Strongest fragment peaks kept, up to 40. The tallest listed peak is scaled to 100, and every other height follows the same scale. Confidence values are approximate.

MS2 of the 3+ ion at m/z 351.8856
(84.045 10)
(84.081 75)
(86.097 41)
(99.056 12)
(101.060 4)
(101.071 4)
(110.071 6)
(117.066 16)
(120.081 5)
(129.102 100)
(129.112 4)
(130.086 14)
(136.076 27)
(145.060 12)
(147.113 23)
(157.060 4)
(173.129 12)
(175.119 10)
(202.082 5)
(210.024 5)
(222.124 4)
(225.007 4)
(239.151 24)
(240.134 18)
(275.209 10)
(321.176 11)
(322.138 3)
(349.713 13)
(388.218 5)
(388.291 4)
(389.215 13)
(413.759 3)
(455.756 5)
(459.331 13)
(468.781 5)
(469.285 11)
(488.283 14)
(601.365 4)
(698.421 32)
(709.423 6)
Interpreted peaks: 84.045: Q-NH3 immonium, 84.081: K-NH3 immonium, 86.097: L/I immonium, 101.071: Q immonium, 129.102: y1-H2O, 130.086: y1-NH3, 147.113: y1, 349.713: y6++, 389.215: y3, 413.759: y7++, 488.283: y4, 601.365: y5, 698.421: y6
Possible sequences:
1. VQKPIVNQK, 0.99
Molecular formula: C47H84N14O13
Monoisotopic mass: 1052.6342 Da
Precursor mass error: +0.7 ppm
Explained intensity: 59%
Protein: RE25260p (CG2396, Q8SXT6)
Protein's organism: Drosophila melanogaster
Neutral mass: 1052.635 Da
Order not fixed by the main ion series: V1-Q2, N7-Q8

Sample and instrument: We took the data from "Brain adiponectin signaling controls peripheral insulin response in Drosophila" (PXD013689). The sample was obtained from Drosophila melanogaster. Proteolysis was carried out with trypsin. Spectrometer: Q Exactive.